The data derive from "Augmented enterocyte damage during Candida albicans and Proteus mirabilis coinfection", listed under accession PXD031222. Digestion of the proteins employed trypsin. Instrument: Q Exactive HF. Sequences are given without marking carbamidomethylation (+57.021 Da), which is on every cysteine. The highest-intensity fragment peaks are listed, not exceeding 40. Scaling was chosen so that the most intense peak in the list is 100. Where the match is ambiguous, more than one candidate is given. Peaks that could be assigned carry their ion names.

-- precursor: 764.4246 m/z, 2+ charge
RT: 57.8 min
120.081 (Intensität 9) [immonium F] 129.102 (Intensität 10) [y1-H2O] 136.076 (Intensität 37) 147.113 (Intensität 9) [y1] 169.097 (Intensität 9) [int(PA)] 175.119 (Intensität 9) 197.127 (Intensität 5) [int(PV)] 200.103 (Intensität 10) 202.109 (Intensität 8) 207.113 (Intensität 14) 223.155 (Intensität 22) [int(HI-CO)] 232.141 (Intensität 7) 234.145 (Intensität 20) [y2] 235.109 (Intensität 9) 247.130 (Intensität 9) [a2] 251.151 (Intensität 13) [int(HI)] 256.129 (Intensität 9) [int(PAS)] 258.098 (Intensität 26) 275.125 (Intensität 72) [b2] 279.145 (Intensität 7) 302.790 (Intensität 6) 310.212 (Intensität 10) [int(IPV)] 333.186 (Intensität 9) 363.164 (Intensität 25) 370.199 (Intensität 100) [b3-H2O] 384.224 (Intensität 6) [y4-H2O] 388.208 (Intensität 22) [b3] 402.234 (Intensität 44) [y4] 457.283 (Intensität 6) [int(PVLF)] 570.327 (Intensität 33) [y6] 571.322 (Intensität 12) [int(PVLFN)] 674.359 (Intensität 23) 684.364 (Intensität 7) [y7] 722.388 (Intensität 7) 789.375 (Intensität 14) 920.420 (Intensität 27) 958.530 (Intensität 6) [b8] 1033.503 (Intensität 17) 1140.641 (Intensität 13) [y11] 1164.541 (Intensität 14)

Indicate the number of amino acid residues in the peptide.
Number of residues: 14.

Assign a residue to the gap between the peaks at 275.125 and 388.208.
Between the peaks lies a gap of 113.083, matching leucine or isoleucine (L/I), for which the residue mass is 113.084.

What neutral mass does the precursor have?
(m/z − 1.00728) × 2 = 1526.835 Da.

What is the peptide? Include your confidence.
HHIPVLFNPAPASK
Confidence in the match: 0.99
Apparently also in the isolation window: YAQMIMDNQVTGR (2+), giving y1 at 175.119; y2 at 232.141; b2 at 235.109; y3 at 333.186; b3 at 363.164; y6 at 674.359; y8 at 920.420; y9 at 1033.503